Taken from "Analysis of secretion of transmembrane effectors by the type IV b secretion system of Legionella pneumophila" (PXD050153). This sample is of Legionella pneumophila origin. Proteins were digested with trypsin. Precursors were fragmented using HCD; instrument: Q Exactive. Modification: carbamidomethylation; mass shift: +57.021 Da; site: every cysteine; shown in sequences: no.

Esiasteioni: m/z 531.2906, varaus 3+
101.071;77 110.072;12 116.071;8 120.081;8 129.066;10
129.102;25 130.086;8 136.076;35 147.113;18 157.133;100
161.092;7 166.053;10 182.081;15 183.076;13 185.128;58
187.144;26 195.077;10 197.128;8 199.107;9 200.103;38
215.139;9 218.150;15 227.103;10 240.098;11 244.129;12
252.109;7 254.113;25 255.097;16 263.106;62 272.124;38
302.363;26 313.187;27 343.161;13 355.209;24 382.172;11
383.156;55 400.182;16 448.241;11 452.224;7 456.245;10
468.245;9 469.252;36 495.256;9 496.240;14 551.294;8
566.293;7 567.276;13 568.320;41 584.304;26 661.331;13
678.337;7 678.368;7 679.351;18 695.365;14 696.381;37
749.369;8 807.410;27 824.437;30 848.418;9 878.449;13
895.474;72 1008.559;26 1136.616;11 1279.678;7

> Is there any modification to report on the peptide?
Yes, the peptide carries methylation on E4.

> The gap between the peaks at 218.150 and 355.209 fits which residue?
A gap of 137.059 fits histidine (H), residue mass 137.059.

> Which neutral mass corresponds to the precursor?
The expression (m/z − 1.00728) × 3 evaluates to 1590.850 Da.

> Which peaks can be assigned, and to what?
y1 147.113; y2 218.150; y3 355.209; y4 469.252; y5 568.320; y6 696.381; y7 824.437; y8 895.474; y8^2 448.241; y9 1008.559; y10 1136.616; y11 1279.678; b2 185.128; b3 313.187; b4 456.245; b5 584.304; y1-18 129.102; y1-17 130.086; y4-17 452.224; y5-17 551.294; y6-17 679.351; y7-17 807.410; y8-17 878.449; y12-18^2 695.365; b5-18 566.293; b5-17 567.276; a2 157.133; internal AQ 200.103; internal QE[Methyl]-28 244.129; internal NH 252.109; internal QE[Methyl]-18 254.113; internal QE[Methyl] 272.124; internal AQE[Methyl] 343.161; internal QE[Methyl]Q-18 382.172; internal QE[Methyl]Q 400.182; immonium Q 101.071; immonium H 110.072

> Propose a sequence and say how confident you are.
LAQE[Methyl]QIAQQVNHAK (confidence 90%)

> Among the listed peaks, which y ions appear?
y1, y2, y3, y4, y5, y6, y7, y8, y9, y10 and y11.

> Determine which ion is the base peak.
m/z 157.133 represents a2, namely the first 2 residues (LA), charge 1+, minus CO.

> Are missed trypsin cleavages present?
No site was missed.

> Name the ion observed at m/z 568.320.
The peak at m/z 568.320 is y5: the last 5 residues (VNHAK), charge 1+.